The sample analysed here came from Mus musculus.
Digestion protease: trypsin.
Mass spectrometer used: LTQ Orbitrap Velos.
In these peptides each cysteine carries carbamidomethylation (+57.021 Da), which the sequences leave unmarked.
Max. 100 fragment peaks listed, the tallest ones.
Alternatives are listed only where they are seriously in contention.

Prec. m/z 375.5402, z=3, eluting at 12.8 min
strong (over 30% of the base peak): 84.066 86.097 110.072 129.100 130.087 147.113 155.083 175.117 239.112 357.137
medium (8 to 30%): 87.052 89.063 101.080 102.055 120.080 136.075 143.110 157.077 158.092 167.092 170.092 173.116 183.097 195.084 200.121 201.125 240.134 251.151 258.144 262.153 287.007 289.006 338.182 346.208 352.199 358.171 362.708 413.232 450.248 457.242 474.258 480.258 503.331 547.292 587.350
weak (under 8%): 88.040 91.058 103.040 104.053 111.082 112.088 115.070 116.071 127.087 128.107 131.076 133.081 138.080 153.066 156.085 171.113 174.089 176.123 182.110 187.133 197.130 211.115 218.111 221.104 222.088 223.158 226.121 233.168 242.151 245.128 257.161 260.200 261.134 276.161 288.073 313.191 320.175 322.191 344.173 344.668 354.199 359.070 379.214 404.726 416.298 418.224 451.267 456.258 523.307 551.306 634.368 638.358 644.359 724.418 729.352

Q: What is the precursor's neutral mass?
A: From (m/z − 1.00728) × 3 we get 1123.599 Da.

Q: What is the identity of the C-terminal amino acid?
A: That is lysine (K).

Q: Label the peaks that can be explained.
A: 147.11 is y(1) +K, 346.21 is y(3) +AQ, 587.35 is y(5) +LQ, 362.71 is y(6)²⁺ +H, 413.23 is y(7)²⁺ +T, 130.09 is y(1)-NH3, 257.16 is y(2)-H2O, 258.14 is y(2)-NH3, 456.26 is y(4)-H2O, 457.24 is y(4)-NH3, 354.20 is y(6)-NH3²⁺, 102.06 is a(1), 338.18 is VTH internal, 352.20 is THL internal, 450.25 is HLQA internal, 451.27 is VTHL internal, 480.26 is THLQ internal, 86.10 is imm(L/I), 110.07 is imm(H)

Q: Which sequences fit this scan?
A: EAVTHLQAQK (0.99)

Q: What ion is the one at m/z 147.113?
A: The ion y(1) gives the peak at m/z 147.113; it corresponds to the last residue (K), charge 1+.

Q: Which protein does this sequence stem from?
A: Filensin (Bfsp1, A2AMT1), residues 228 to 237.

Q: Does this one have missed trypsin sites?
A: No site was missed.

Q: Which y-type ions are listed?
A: y1, y3, y5, y6 and y7.